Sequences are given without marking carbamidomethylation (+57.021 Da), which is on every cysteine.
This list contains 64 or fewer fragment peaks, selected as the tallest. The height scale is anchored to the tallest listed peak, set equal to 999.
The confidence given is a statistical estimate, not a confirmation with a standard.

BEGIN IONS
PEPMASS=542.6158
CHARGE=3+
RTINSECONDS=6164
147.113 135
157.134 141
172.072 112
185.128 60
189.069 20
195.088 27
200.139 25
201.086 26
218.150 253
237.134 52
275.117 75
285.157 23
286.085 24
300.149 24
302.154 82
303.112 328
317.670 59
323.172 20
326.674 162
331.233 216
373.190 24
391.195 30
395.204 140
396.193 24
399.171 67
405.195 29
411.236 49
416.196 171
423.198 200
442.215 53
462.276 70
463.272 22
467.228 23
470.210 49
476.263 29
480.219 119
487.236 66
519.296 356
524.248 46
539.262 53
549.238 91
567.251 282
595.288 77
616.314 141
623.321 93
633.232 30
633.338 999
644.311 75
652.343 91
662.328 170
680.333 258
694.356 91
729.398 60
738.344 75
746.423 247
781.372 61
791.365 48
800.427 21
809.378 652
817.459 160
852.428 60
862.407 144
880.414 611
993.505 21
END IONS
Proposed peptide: ADVHGSLEAINGMLAK (prob. 99%)
Elemental formula: C69H116N20O23S
Calculated monoisotopic mass: 1624.8243 Da
Precursor error: +0.8 ppm
Cleavages seen: 12 of 15
Protein match: Translation initiation factor IF-2 (infB, Q6MMS6)
Protein positions: 776-791
Order taken from the database: A1-H4
Assigned peaks: 633.34 y6 | 809.38 b8 | 880.41 b9 | 519.30 y5 | 303.11 int NGM | 567.25 b6 | 680.33 b7 | 218.15 y2 | 746.42 y7 | 331.23 y3 | 423.20 b4 | 416.20 int INGM | 662.33 b7-H2O | 817.46 y8 | 862.41 b9-H2O | 157.13 int AI-CO | 616.31 y6-NH3 | 395.20 a4 | 147.11 y1 | 480.22 b5 | 172.07 int NG | 652.34 a7 | 549.24 b6-H2O | 302.15 int GML | 462.28 y4 | 185.13 int AI | 729.40 y7-NH3 | 237.13 int VH | 791.37 b8-H2O | 405.20 b8^2 | 195.09 int HG | 201.09 int EA | 200.14 y2-H2O | 373.19 int GMLA | 285.16 int ING | 800.43 y8-NH3 | 993.51 b10 | 189.07 int GM

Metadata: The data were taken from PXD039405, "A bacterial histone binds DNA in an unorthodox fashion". Experimental condition: organism: Bdellovibrio bacteriovorus; material: cells; extract: whole cell extract; method: Q Exactive, HCD, 120 min gradient. The peptides result from digestion with trypsin. Acquired with HCD fragmentation.